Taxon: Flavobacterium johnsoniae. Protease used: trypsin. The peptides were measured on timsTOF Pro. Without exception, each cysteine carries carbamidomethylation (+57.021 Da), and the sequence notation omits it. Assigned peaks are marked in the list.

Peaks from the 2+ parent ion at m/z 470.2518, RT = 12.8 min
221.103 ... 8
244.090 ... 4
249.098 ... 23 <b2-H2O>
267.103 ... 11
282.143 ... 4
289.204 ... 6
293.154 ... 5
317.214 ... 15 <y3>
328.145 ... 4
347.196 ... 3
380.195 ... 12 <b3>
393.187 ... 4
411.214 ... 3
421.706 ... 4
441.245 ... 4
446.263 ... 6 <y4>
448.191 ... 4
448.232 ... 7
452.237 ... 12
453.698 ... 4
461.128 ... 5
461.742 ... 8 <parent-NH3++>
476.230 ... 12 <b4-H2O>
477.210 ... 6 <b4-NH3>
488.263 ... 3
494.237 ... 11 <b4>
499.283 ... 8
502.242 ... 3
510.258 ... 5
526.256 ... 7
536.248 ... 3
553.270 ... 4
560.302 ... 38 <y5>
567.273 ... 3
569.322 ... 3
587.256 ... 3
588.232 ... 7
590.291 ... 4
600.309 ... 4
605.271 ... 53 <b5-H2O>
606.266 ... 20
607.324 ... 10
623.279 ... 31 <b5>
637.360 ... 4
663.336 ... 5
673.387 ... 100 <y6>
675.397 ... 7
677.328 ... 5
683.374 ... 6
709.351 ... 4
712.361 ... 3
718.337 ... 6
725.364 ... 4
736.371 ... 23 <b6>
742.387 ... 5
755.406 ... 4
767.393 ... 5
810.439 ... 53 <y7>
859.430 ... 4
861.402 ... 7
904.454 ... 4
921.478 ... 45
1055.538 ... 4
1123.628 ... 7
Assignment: EHLNELGK - very high
Molecular formula: C40H66N12O14 | Calculated monoisotopic mass: 938.4821 Da | Error: +7.3 ppm | Matched intensity: 56% | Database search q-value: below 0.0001 | Protein match: Ribonuclease 3 (rnc, A0A1M6Q2R7) | Location: 100-107 | Precursor neutral mass: 938.489 Da